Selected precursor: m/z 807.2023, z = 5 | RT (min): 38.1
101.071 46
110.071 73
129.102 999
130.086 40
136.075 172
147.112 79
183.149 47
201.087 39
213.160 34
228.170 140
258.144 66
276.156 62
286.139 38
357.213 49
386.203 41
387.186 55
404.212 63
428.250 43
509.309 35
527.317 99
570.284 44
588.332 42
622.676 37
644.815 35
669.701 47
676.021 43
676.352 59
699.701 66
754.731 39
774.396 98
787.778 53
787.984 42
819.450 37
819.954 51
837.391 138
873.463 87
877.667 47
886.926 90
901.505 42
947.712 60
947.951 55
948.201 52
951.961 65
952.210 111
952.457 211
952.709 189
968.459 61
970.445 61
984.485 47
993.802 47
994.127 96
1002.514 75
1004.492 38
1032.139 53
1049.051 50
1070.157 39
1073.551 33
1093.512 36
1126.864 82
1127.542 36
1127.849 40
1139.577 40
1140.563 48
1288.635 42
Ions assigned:
129.10,y_1-H2O
136.08,Imm-Y
228.17,b_2
837.39,y_14^2+
527.32,b_5
774.40,y_7
994.13,y_25^3+ iso1
886.93,y_15^2+
873.46,y_8
147.11,y_1
1002.51,y_9
110.07,Imm-H
258.14,y_2-H2O
699.70,b_19^3+
404.21,y_3
276.16,y_2
968.46,y_16^2+
676.35,b_18^3+ iso1
387.19,y_3-NH3
1032.14,y_26^3+
819.95,b_15^2+ iso1
1049.05,b_19^2+
357.21,b_3
984.49,y_9-H2O
993.80,y_25^3+
101.07,Imm-Q
570.28,y_10^2+
676.02,b_18^3+
428.25,b_4
588.33,y_5
386.20,y_3-H2O
130.09,y_1-NH3
1139.58,y_10
201.09,internal EA
286.14,internal EVG
819.45,b_15^2+
622.68,b_17^3+
1093.51,y_28^3+
509.31,b_5-H2O
Rank 1: VKEAVKVAIDAGYRHIDC(cam)AYVYQNEHEVGEAIQEK
Estimated probability: 99%
Molecular formula: C177H275N49O57S | Monoisotopic mass: 4030.9847 Da | Precursor mass error: -2.4 ppm | Share of listed intensity explained: 69% | Protein match: Aldo-keto reductase family 1 member B10 (AKR1B10, O60218) | Protein positions: 28-62 | Species: Homo sapiens | Observed mass: 4030.975 Da

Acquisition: Taxon: Homo sapiens. Conditions of this sample: run type: fraction series; strain: MHCC97H; material: cells; health: hepatocellular carcinoma; method: Q Exactive, data-dependent LC-MS/MS. Fragmentation was done with HCD.